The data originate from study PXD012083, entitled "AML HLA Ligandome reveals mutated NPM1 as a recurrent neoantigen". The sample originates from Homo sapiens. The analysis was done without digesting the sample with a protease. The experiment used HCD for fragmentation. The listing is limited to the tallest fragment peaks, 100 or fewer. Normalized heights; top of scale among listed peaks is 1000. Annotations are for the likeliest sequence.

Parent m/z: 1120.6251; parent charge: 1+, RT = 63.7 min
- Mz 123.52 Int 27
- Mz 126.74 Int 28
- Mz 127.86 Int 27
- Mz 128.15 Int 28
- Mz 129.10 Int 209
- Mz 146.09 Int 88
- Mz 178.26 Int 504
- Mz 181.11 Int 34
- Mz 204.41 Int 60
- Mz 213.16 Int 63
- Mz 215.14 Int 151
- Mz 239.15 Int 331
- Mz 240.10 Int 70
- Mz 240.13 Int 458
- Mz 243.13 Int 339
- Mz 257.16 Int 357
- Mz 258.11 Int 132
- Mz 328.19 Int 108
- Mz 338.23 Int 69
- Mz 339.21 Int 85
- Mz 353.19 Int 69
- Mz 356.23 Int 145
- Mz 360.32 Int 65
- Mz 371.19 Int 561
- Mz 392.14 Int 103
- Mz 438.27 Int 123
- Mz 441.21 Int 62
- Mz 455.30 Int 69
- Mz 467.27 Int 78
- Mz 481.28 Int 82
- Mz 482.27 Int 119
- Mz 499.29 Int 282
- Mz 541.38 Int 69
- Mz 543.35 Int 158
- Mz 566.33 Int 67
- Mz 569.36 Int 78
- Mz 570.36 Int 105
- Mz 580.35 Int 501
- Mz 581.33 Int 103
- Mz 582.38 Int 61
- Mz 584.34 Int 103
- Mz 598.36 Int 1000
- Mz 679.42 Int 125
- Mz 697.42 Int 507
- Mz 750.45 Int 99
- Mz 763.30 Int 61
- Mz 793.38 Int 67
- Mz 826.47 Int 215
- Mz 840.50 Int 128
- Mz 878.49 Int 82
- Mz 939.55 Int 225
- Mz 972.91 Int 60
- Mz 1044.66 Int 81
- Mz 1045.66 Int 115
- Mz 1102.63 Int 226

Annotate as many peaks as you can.
750.45 y(6), 878.49 y(7), 243.13 b(2), 371.19 b(3), 499.29 b(4), 598.36 b(5), 697.42 b(6), 826.47 b(7), 939.55 b(8), 481.28 b(4)-H2O, 580.35 b(5)-H2O, 581.33 b(5)-NH3, 679.42 b(6)-H2O, 215.14 a(2), 570.36 a(5), 1102.63 p-H2O, 257.16 internal QK, 258.11 internal EQ, 328.19 internal VVE, 455.30 internal QKVV

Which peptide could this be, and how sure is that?
LEQKVVELY - 99%

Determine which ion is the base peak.
m/z 598.36 represents b(5), namely the first 5 residues (LEQKV), charge 1+.

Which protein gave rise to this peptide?
TLR adapter interacting with SLC15A4 on the lysosome (TASL, Q9HAI6), residues 214 to 222.

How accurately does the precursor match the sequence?
The theoretical value, m/z 1120.6249, yields a relative error of +0.2 ppm.